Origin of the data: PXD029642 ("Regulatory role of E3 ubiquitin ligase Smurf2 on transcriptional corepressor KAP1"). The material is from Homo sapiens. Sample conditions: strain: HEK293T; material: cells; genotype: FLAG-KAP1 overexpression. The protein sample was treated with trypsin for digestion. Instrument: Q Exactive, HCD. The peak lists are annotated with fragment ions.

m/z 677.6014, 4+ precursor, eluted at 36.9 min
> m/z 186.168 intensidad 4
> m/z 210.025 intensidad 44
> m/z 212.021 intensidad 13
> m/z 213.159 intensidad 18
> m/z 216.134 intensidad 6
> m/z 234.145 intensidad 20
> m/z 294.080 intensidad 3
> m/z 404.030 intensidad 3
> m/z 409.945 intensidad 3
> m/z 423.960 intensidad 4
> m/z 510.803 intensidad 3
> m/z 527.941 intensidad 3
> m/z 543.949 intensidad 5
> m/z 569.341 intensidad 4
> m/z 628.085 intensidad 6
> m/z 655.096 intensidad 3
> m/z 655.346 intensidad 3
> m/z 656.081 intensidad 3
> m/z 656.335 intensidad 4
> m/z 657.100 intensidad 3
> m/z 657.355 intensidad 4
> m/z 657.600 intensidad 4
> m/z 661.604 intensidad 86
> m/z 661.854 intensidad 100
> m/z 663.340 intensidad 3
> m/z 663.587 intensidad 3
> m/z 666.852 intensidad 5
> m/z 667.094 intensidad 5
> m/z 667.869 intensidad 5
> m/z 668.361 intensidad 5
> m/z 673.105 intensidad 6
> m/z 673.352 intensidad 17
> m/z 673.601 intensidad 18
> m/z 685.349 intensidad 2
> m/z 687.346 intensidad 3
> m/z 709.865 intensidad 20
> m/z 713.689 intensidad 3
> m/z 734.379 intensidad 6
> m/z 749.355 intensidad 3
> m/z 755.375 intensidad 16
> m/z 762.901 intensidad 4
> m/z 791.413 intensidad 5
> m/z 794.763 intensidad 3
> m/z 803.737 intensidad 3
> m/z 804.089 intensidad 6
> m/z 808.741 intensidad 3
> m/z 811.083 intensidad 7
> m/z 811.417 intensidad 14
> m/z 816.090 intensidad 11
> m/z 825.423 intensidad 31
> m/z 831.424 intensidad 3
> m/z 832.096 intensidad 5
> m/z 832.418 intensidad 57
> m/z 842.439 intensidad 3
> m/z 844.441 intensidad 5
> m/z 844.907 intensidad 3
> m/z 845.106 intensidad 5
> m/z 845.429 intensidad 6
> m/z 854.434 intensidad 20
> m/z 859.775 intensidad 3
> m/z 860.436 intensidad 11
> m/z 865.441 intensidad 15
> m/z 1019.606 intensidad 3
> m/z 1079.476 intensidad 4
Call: no peptide assigned